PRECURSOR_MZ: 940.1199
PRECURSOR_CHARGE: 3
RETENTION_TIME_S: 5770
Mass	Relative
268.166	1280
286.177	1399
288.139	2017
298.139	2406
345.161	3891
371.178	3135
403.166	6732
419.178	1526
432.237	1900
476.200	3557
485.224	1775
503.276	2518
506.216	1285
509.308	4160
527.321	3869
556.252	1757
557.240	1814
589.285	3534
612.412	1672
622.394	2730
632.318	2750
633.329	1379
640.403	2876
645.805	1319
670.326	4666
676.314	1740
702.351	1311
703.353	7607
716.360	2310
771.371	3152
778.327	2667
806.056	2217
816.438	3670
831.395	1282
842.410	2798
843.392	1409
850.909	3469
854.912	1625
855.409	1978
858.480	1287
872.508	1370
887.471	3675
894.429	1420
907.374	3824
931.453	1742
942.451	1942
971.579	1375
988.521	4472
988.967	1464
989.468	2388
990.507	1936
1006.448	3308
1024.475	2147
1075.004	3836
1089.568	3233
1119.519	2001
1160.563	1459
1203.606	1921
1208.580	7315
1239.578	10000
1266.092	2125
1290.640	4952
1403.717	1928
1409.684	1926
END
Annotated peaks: 268.166 = int. PGL, 286.177 = int. LTA, 288.139 = b2, 298.139 = int. PEA, 403.166 = b3, 556.252 = y4-H2O, 557.240 = b5, 645.805 = y11²⁺, 670.326 = b6, 702.351 = y12²⁺, 771.371 = b7, 778.327 = y6, 806.056 = y22³⁺, 842.410 = b8, 850.909 = y15²⁺, 907.374 = y7, 942.451 = y8-CH4SO, 988.967 = y17²⁺, 989.468 = b9, 1006.448 = y8, 1024.475 = y18²⁺, 1075.004 = y19²⁺, 1119.519 = y9, 1208.580 = y22²⁺, 1266.092 = y23²⁺
What it could be:
1. IC[Propionamide]DPGLTAFEPEALGNLVEGM[Oxidation]DFHR, 99%
Modified residues: propionamide on C2 and oxidation on M21
Formula: C123H188N32O40S2
Precursor mass error: +9.8 ppm
Intensity explained: 39%
Cleavages seen: 14 of 24
Measured neutral mass: 2817.338 Da
Stretches of unproven order: I1-C2, P4-G5, P11-A13, G15-N16, G20-R25
Further peaks fit a co-eluting peptide: AVC[Propionamide]MLSNTTAIAEAWAR, 2+, precursor 939.97. Ions: 345.161 = b3, 432.237 = y3, 476.200 = b4, 503.276 = y4, 589.285 = b5, 632.318 = y5, 676.314 = b6, 703.353 = y6, 816.438 = y7, 887.471 = y8, 988.521 = y9, 1089.568 = y10, 1203.606 = y11, 1290.640 = y12

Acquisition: Species: Homo sapiens. Sample conditions: material: cerebral cortex; clinical group: chronic traumatic encephalopathy; extract: sarkosyl-insoluble fraction. The protein sample was treated with trypsin for digestion. Instrument = timsTOF Pro.